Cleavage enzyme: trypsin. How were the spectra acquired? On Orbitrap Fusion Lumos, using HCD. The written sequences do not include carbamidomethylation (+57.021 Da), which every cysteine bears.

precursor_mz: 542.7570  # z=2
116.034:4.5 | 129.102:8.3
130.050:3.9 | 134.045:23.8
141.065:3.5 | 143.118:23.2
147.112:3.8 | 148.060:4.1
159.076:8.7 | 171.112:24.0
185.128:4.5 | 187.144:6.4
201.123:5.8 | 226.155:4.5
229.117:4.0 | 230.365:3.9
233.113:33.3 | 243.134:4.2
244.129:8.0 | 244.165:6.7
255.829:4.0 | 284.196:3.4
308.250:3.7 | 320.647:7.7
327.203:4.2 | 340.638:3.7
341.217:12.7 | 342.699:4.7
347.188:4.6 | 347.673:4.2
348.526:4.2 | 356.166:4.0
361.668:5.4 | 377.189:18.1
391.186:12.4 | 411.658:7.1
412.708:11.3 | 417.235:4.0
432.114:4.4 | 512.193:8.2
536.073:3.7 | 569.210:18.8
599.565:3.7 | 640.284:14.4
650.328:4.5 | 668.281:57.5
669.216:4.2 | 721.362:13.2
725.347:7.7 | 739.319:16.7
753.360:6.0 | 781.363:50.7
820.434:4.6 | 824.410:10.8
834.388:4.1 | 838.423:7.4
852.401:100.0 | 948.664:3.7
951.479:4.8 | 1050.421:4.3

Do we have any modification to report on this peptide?
No, none.

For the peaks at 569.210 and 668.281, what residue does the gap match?
Difference 99.071, in line with valine (V) (residue mass 99.068).

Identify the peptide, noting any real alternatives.
MQDHGVIAVD
Confidence in the match: 99%

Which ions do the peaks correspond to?
116.034  y1-H2O
134.045  y1
143.118  int. AV-CO
171.112  int. AV
185.128  int. IA
233.113  y2
284.196  int. VIA
341.217  int. GVIA
391.186  b7²⁺
417.235  y4
512.193  b4
569.210  b5
640.284  a6
668.281  b6
781.363  b7
824.410  a8
834.388  b8-H2O
852.401  b8
951.479  b9

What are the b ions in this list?
b4, b5, b6, b7, b8 and b9.